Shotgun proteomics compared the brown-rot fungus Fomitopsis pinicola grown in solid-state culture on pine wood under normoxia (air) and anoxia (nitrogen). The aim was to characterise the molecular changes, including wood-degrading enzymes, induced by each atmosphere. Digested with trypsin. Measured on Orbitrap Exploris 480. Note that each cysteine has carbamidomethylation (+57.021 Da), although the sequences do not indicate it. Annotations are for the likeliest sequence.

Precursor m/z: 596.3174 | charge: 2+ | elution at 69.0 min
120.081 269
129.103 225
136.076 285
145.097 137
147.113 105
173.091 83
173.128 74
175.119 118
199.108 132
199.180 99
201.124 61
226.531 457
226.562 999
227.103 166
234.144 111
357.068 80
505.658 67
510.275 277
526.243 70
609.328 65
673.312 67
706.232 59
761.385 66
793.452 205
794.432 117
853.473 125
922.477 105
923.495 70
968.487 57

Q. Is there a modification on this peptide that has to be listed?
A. Modifications to report: none.

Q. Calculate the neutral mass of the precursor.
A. Applying (m/z − 1.00728) × 2 yields 1190.620 Da.

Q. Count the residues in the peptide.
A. Length: 11 residues.

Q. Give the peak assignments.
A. y1 +K at 147.113, y2 +S at 234.144, y5 +DFL at 609.328, y7 +AL at 793.452, y8 +E at 922.477, y9 2+ +P at 510.275, b2 +AT at 173.091, y1-H2O at 129.103, a2 at 145.097, Imm-F at 120.081

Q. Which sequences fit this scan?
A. ATPEALDFLSK
Reliability: 99%
Other possibilities: none close